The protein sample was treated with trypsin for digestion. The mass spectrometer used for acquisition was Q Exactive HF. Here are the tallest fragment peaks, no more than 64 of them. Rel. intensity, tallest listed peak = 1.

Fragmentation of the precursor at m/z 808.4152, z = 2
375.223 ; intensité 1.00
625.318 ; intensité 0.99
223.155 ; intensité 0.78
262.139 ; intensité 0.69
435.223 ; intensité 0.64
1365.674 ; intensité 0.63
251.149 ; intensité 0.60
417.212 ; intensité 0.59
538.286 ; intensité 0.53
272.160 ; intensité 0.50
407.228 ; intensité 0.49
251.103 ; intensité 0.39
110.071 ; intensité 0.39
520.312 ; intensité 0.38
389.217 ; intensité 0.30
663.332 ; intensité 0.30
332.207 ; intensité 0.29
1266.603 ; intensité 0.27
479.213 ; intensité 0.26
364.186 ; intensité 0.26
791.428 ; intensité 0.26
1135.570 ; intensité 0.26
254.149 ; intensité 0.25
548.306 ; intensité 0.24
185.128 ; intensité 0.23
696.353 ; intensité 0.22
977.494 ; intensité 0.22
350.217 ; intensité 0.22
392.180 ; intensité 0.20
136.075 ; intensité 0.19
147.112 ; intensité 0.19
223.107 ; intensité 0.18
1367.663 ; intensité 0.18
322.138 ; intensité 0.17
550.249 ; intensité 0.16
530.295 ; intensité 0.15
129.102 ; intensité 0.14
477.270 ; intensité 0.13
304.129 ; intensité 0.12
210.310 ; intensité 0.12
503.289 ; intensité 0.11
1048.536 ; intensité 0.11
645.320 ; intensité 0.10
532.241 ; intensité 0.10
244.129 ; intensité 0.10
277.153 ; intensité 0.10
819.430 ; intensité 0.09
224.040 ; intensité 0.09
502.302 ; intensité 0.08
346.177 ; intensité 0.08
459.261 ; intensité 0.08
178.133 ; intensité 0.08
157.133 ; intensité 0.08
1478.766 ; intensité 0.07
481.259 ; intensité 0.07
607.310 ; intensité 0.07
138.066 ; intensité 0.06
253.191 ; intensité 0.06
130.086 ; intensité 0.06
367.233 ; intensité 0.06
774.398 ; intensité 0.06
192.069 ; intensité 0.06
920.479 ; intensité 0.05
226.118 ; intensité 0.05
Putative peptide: HIVMSAGTGGTSATLGR [0.99]
Modifications: none | Molecular formula: C66H114N22O23S | Matched intensity: 31% | Cleavages seen: 8 of 16 | Residues the ladder does not order: G9-R17
Marked peaks:
- H immonium, 110.071
- a2, 223.155
- b2, 251.149
- internal-TLG-H2O, 254.149
- internal-TLG, 272.160
- b3-H2O, 332.207
- b3, 350.217
- b4, 481.259
- b7, 696.353
- y9, 819.430
- y10, 920.479
- y11, 977.494
- y12, 1048.536
- y13, 1135.570
- y14, 1266.603
- y15, 1365.674
- y16, 1478.766